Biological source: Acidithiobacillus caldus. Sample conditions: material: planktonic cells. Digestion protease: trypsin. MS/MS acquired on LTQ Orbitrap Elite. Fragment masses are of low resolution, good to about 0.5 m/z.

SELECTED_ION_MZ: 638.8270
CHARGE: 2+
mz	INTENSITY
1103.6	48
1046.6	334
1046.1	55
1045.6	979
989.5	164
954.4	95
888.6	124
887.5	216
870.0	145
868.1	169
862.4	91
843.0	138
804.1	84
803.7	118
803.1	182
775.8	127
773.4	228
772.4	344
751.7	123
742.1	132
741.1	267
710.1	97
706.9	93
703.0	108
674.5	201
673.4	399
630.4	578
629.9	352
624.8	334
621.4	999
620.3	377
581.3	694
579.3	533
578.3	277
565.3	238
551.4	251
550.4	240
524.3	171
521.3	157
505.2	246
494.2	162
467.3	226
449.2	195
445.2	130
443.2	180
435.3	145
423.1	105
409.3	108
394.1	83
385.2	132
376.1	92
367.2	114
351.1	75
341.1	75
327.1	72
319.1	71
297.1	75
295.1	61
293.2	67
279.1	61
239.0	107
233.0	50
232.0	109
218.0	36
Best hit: CKGTDVQAWIR
Certainty: 99%
Also possible: none close
Modified residues: none | Elemental formula: C55H89N17O16S | Precursor mass error: +0.0 ppm | Explained intensity: 24% | Bond coverage: 5 of 10 | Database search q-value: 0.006 | Species: Gallus gallus | Neutral mass: 1275.639 Da | Order taken from the database: C1-K2, G3-T4, Q7-W9, I10-R11
Ion assignments:
mz,ion
232.0,b_2
505.2,b_5
629.9,parent-H2O 2+
673.4,y_5
674.5,y_5 M+1
772.4,y_6
887.5,y_7
888.6,y_7 M+1
989.5,b_9
1045.6,y_9